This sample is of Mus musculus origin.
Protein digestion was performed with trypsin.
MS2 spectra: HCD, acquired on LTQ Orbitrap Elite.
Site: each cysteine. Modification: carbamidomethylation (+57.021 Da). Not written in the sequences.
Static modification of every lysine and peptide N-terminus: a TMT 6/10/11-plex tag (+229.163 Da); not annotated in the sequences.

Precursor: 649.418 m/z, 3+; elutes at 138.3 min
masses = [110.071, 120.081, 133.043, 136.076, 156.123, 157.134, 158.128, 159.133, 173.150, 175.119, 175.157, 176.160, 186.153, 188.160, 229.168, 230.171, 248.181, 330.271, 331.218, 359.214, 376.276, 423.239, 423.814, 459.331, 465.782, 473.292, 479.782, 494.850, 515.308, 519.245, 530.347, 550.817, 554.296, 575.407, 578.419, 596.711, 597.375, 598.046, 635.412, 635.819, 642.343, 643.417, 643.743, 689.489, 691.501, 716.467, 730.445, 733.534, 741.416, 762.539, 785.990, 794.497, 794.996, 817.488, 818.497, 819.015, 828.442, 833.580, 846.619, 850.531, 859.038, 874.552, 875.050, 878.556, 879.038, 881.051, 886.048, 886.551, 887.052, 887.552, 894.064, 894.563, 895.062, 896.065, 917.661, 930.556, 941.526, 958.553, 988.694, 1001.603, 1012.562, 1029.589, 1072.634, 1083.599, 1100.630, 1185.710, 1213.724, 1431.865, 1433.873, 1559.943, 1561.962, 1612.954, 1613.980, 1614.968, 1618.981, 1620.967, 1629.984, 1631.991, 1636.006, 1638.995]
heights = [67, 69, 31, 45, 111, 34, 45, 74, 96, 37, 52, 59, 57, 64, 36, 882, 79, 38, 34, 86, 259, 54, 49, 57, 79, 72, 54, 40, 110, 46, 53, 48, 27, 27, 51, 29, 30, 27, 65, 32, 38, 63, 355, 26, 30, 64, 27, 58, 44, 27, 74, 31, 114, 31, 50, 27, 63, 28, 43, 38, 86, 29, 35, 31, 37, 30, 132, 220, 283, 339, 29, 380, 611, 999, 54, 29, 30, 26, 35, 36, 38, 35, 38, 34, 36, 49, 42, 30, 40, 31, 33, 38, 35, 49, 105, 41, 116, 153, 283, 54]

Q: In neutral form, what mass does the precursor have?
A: Computed: 1945.232 Da. Method: (m/z − 1.00728) × 3.

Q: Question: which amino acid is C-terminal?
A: Residue: lysine (K).

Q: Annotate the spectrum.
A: {"intact tag": 230.171, "a1": 331.218, "b1": 359.214, "y1": 376.276, "b6²⁺": 423.239, "y3²⁺": 423.814, "y4²⁺": 459.331, "b7²⁺": 479.782, "y5²⁺": 494.850, "b2": 515.308, "b9²⁺": 550.817, "b4-NH3": 642.343, "parent-H2O³⁺": 643.417, "parent-NH3³⁺": 643.743, "y10²⁺": 716.467, "y2": 733.534, "b5-NH3": 741.416, "b11²⁺": 785.990, "b6-NH3": 828.442, "y3": 846.619, "y4": 917.661, "a7": 930.556, "b7-NH3": 941.526, "b7": 958.553, "y5": 988.694, "a8": 1001.603, "b8-NH3": 1012.562, "b8": 1029.589, "a9": 1072.634, "b9-NH3": 1083.599, "b9": 1100.630, "a10": 1185.710, "b10": 1213.724}

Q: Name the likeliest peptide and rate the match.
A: ERSGVSLAALKK
Estimated confidence: almost certain, 99%

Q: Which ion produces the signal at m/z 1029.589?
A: m/z 1029.589 = b8; the first 8 residues (ERSGVSLA), charge 1+.

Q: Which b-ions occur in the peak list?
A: b1, b2, b6, b7, b8, b9, b10 and b11.

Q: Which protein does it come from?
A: Histone H1.2 (H1-2, P15864), residues 53 to 64 (other genes whose proteins hold it: 3).

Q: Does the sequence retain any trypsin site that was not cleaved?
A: 2, after R2 and K11.